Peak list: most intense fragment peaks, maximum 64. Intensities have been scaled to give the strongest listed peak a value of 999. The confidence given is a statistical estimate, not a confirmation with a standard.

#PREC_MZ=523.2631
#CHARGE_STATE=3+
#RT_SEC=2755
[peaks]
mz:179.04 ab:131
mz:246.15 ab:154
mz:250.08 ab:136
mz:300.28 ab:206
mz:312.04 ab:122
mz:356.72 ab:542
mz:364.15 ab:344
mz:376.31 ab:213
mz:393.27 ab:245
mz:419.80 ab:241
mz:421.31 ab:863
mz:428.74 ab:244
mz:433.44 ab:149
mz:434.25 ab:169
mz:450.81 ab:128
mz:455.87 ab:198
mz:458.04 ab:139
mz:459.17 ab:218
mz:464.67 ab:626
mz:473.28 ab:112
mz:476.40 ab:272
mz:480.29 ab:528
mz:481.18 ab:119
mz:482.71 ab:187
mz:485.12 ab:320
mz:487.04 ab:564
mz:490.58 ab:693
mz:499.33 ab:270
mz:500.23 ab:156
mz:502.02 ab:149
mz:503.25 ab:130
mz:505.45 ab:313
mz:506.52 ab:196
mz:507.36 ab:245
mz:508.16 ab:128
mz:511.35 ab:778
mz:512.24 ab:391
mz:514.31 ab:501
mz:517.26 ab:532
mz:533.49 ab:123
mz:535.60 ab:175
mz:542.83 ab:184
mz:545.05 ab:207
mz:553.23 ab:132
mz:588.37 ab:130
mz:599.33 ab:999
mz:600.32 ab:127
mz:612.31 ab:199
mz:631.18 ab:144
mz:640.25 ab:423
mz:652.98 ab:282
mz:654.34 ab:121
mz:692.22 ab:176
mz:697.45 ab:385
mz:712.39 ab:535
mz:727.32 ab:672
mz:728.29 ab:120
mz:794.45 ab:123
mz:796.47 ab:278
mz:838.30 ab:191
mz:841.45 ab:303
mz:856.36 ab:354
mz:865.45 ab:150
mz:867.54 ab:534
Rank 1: [TMT6plex]-PNSALESC[Carbamidomethyl]SFAR
Match confidence: 99%
Elemental formula: C63[13C]4H107N18[15N]O22S
Precursor mass error: +0.7 ppm
Bonds covered: 8 of 11
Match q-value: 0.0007
Protein: Ran GTPase-activating protein 1 (RANGAP1, P46060)
Species: Homo sapiens
Neutral mass: 1566.767 Da
Annotated peaks:
599.33 b_4
421.31 b_6 2+
727.32 y_6
464.67 b_7 2+
712.39 b_5
517.26 precursor-H2O 3+
480.29 y_4
640.25 y_5
697.45 b_11 2+
856.36 y_7
364.15 y_6 2+
485.12 y_8 2+
841.45 b_6
652.98 b_10-H2O 2+
393.27 y_3
428.74 y_7 2+
545.05 b_8 2+
455.87 b_7-H2O 2+
246.15 y_2
588.37 b_9 2+
600.32 b_4 isotope
728.29 y_6 isotope
481.18 y_4 isotope

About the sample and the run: Source organism: Homo sapiens. Proteins were subjected to digestion with trypsin. Instrument: Orbitrap Fusion Lumos; fragmentation: CID. Fragments were measured at unit resolution, so match them within 0.5 m/z.